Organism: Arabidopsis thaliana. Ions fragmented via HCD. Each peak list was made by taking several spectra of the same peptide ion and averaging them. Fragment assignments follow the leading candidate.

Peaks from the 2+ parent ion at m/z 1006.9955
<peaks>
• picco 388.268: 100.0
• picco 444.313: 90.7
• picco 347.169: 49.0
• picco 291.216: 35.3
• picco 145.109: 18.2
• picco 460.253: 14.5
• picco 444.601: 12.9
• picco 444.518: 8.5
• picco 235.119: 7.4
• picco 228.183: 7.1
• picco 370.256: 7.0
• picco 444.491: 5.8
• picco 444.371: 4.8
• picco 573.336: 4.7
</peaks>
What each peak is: [(291.216, "y1+ +K(+144.10)"), (388.268, "y2+ +P"), (347.169, "b2+ +(+144.10)-SD"), (460.253, "b3+ +I"), (573.336, "b4+ +L"), (370.256, "y2-H2O+"), (235.119, "int PH"), (145.109, "tag ion")]
Best hit: (+144.10)-SDILPHC(+57.02)EEDAVDPK(+144.10)
Probability: 0.90
Competing matches: nothing close
Modified residues: an iTRAQ 4-plex tag on the N-terminus, carbamidomethylation on C7 and an iTRAQ 4-plex tag on K15; Calculated mass: 2011.9764 Da; Protein match: Chloroplast stem-loop binding protein of 41 kDa b, chloroplastic (CSP41B, Q9SA52); Organism: Arabidopsis thaliana; Residues whose order the peaks leave open: S1-D2, P5-D13